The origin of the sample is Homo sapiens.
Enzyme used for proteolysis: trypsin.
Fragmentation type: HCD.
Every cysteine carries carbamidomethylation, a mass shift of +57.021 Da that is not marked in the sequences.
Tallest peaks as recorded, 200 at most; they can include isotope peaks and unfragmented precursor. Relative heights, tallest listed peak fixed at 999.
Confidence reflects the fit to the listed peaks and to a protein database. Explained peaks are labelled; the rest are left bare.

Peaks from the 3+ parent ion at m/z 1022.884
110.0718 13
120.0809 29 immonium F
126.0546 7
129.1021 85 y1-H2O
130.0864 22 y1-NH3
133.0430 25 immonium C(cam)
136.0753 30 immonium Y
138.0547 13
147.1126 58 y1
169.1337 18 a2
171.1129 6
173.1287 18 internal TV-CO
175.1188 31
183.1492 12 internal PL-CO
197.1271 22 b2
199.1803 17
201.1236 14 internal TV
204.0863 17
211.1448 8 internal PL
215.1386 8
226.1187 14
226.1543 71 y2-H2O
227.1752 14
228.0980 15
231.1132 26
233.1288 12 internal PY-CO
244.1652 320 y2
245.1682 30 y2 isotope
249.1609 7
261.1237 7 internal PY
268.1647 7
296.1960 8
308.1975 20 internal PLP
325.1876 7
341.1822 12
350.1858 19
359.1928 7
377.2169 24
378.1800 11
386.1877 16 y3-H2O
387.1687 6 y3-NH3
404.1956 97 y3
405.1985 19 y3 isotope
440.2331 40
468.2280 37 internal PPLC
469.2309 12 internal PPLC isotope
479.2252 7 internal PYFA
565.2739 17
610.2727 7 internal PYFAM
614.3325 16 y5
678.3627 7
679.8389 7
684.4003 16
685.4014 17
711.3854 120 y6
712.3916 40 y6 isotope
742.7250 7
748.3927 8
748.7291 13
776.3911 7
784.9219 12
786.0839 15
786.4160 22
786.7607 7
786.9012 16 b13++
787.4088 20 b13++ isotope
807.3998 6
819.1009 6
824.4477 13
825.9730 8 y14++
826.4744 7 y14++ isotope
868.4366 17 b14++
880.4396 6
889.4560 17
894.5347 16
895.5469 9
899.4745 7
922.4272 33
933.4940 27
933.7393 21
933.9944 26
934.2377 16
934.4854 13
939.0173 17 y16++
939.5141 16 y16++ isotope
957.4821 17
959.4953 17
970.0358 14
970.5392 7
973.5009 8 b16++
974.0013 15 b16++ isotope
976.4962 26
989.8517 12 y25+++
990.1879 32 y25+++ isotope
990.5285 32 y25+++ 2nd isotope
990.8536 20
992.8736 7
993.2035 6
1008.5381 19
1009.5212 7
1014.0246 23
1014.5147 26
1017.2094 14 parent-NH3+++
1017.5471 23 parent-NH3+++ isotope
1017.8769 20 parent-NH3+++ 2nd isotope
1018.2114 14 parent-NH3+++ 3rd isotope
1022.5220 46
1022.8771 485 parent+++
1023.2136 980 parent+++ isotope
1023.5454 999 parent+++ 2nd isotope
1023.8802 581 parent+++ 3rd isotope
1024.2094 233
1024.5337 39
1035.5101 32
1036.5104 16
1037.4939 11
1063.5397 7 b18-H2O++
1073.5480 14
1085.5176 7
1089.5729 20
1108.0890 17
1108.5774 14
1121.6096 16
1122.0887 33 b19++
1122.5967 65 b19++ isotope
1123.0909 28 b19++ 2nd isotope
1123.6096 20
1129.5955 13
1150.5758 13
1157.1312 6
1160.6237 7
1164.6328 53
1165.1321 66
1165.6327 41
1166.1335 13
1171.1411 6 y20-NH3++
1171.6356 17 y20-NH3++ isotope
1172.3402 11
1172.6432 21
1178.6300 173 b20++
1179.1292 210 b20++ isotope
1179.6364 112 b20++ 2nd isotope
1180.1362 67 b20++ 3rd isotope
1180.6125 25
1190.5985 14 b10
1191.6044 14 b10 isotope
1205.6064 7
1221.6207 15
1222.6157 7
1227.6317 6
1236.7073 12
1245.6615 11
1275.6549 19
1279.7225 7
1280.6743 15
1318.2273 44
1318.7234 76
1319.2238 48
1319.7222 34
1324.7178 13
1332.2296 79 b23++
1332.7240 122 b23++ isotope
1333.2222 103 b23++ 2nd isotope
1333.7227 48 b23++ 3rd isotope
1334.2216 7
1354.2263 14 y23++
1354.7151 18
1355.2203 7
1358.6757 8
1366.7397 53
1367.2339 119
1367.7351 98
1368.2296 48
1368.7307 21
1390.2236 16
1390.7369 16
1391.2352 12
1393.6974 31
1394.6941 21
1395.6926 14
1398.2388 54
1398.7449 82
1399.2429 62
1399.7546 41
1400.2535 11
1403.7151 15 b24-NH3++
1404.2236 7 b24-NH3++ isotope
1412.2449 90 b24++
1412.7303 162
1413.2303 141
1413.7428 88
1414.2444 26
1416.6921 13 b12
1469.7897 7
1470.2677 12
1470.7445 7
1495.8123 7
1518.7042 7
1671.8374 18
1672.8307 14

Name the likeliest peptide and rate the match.
VPYFAMPVREPERYPLPTVLPPLCPK, almost certain, 99%